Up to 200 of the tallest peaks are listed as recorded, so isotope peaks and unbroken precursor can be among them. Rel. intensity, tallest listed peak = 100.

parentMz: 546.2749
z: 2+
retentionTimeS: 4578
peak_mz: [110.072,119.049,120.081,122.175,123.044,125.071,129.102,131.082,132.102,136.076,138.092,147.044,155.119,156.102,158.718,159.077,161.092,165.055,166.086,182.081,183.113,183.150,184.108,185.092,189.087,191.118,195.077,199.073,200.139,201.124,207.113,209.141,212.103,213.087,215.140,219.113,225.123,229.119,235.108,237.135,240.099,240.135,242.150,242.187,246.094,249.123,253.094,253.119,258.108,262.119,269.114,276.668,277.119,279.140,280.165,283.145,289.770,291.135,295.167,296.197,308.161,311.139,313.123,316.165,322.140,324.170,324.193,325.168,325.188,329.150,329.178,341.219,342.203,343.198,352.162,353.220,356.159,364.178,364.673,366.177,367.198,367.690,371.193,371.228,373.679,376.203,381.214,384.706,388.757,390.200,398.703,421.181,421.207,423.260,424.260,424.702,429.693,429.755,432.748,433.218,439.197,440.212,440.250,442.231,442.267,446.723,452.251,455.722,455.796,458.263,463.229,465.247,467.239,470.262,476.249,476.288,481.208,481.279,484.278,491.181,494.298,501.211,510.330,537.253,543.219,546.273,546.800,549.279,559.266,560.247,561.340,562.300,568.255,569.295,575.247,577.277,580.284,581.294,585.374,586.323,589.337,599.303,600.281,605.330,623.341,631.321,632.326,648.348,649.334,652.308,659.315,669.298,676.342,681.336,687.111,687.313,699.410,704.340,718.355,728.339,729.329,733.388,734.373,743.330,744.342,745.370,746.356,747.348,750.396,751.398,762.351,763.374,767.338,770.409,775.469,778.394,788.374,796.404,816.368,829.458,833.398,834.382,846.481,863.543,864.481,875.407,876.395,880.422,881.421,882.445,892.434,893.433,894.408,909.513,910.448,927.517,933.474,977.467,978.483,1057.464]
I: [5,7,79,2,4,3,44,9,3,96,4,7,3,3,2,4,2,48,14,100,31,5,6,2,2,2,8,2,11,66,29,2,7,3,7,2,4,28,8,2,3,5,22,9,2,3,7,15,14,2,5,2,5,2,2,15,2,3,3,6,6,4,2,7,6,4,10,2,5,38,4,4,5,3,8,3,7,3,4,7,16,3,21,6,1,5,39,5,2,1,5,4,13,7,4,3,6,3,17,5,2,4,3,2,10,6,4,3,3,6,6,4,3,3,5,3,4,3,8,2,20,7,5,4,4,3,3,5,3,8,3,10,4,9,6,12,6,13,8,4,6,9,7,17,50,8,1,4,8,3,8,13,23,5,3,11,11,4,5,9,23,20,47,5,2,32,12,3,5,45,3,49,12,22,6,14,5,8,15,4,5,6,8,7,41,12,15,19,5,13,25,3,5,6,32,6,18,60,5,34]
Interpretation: SAYFAEKLY
P(correct): 95%
Modified residues: none; Monoisotopic mass: 1090.5335 Da; Protein: Annexin A4 (ANXA4, P09525); Residues: 247-255; Protein's organism: Homo sapiens; Measured neutral mass: 1090.535 Da; Order taken from the database: S1-A2, A5-E6
Peak assignments:
ion	m/z
y1	182.081
Y immonium	136.076
F immonium	120.081
y5	623.341
y6	770.409
y7	933.474
y5-H2O	605.330
internal AEKL	442.267
a2	131.082
y3	423.260
b3	322.140
internal EKL	371.228
internal FAEK	476.249
b2	159.077
y3 M+1	424.260
precursor++	546.273
y7++	467.239
y2	295.167
internal EKL-H2O	353.220
Probably co-isolated: NPIDHVSFY (2+), giving b2 212.103, b3 325.188, y2 329.150, b4 440.212, b5 577.277, y5 652.308, b6 676.342, b7 763.374, y6 767.338, y7 880.422, b8 910.448

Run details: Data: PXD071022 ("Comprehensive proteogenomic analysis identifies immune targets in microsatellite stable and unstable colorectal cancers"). The sample under study is from Homo sapiens. Experimental condition: material: primary tumor tissue (colon); clinical group: colorectal adenocarcinoma; extract: HLA class I peptides (W6/32 immunoprecipitation). Protease treatment was omitted before the peptides were measured. The instrument was Orbitrap Ascend.